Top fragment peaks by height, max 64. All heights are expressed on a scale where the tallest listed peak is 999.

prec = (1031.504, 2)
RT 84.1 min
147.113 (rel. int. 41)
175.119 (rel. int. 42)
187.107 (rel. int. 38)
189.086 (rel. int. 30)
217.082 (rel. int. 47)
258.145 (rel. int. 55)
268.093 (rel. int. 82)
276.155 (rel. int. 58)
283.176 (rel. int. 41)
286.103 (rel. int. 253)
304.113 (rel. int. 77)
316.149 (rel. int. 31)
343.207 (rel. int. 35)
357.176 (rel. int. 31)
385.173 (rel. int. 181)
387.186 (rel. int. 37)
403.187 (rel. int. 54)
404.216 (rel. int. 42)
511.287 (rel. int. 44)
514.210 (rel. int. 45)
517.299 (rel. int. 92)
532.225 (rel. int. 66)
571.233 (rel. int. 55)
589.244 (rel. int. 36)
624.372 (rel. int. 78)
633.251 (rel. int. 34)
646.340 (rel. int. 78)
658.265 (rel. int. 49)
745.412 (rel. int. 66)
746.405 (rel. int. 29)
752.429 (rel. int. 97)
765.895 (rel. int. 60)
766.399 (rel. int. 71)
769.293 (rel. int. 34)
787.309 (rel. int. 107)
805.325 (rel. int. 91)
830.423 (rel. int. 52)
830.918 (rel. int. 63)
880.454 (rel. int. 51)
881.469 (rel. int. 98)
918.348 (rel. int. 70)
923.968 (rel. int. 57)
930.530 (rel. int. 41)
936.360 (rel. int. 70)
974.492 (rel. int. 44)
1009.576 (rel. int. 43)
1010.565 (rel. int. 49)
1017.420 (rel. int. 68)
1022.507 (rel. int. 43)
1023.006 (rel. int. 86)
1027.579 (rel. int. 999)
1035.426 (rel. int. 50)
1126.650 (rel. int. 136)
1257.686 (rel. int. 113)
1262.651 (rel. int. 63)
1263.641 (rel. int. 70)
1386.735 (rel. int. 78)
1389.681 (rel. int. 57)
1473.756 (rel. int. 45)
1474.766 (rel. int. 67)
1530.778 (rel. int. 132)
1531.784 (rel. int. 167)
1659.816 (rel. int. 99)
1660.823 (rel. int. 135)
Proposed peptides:
1) DTSVEGSEMVPGKVELQEK 99%
Calculated monoisotopic mass: 2060.9936 Da
Bonds covered: 16 of 18
Stretches of unproven order: D1-T2, G12-K13
Identified fragments:
147.113  y1
187.107  internal-SV
189.086  a2
217.082  b2
258.145  y2-H2O
276.155  y2
283.176  internal-PGK
286.103  b3-H2O
304.113  b3
316.149  internal-SVE
385.173  b4-H2O
387.186  y3-NH3
403.187  b4
404.216  y3
511.287  internal-PGKVE
514.210  b5-H2O
517.299  y4
532.225  b5
571.233  b6-H2O
589.244  b6
624.372  internal-PGKVEL
646.340  y5
658.265  b7-H2O
745.412  y6
765.895  y14 2+
766.399  y14 2+ M+1
787.309  b8-H2O
805.325  b8
830.423  y15 2+
830.918  y15 2+ M+1
918.348  b9-H2O
930.530  y8
936.360  b9
1009.576  y9-H2O
1010.565  y9-NH3
1017.420  b10-H2O
1022.507  precursor-H2O 2+
1023.006  precursor-NH3 2+
1027.579  y9
1035.426  b10
1126.650  y10
1257.686  y11
1386.735  y12
1473.756  y13
1474.766  y13 M+1
1530.778  y14
1531.784  y14 M+1
1659.816  y15
1660.823  y15 M+1

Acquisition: Species listed for the study: Homo sapiens and Mus musculus. The sample was digested using trypsin. Data were collected on Q Exactive.